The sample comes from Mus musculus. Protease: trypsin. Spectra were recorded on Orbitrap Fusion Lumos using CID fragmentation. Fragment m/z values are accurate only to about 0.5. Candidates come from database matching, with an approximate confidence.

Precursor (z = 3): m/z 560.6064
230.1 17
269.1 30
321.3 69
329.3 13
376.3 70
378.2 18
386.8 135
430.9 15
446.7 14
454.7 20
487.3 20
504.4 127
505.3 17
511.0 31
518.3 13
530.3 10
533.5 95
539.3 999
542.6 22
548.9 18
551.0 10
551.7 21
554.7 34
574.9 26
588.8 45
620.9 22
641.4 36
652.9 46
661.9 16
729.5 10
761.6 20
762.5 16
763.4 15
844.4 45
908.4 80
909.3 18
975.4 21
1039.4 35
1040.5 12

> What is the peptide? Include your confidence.
- [+229.1629]-QC[+57.0215]M[+15.9949]QDMHQK[+229.1629] (prob. 0.98)

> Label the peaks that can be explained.
y3(2+) (321.3) | y1 (376.3) | y4(2+) (386.8) | y2 (504.4) | y2 M+1 (505.3) | b2 (518.3) | prec-18(3+) (554.7) | b7(2+) (588.8) | y3 (641.4) | b5 (908.4) | b5 M+1 (909.3) | b6 (1039.4) | b6 M+1 (1040.5)

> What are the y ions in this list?
y1, y2, y3 and y4.

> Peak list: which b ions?
b2, b5, b6 and b7.

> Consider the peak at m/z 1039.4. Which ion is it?
The annotation at m/z 1039.4 is b6, which stands for the first 6 residues (QCMQDM), charge 1+.

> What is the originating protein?
Phosducin (Pdc, Q9QW08), residues 94 to 102.